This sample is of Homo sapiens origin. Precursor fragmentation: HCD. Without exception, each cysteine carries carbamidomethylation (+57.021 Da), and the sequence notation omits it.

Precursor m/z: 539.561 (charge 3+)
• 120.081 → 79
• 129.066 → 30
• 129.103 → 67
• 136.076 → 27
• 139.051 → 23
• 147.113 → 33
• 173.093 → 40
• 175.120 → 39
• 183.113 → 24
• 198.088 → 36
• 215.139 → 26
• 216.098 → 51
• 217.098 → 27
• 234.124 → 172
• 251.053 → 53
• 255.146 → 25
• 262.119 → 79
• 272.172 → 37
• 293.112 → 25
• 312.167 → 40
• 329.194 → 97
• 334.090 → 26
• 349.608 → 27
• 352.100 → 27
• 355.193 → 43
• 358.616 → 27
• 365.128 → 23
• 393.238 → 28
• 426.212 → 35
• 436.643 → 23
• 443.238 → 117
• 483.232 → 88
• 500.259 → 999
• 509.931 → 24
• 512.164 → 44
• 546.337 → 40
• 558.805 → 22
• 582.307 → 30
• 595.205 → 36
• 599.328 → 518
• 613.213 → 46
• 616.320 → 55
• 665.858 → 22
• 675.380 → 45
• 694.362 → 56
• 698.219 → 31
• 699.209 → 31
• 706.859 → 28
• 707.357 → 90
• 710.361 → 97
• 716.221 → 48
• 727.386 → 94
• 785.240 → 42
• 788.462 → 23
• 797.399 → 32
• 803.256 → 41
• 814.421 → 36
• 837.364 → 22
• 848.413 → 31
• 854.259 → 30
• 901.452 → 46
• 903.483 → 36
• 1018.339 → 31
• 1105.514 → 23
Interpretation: FCM[+15.9949]TCSSQVGNGPR (0.99)
Elemental formula: C63H101N21O23S3; Calculated monoisotopic mass: 1615.6541 Da; Share of listed intensity explained: 63%; Bond coverage: 9 of 13; From protein: E3 ubiquitin-protein ligase rififylin (RFFL, Q8WZ73); Residues: 70-83; Species: Homo sapiens
Ions assigned:
| m/z | ion |
|---|---|
| 500.26 | y5 |
| 599.33 | y6 |
| 443.24 | y4 |
| 710.36 | y7-NH3 |
| 329.19 | y3 |
| 727.39 | y7 |
| 483.23 | y5-NH3 |
| 120.08 | F immonium |
| 216.10 | internal SQ |
| 716.22 | b5 |
| 901.45 | y9 |
| 785.24 | b6-H2O |
| 803.26 | b6 |
| 312.17 | y3-NH3 |
| 175.12 | y1 |
| 272.17 | y2 |
| 814.42 | y8 |
| 198.09 | internal SQ-H2O |
| 426.21 | y4-NH3 |
| 797.40 | y8-NH3 |
| 1018.34 | b8 |
| 582.31 | y6-NH3 |
| 255.15 | y2-NH3 |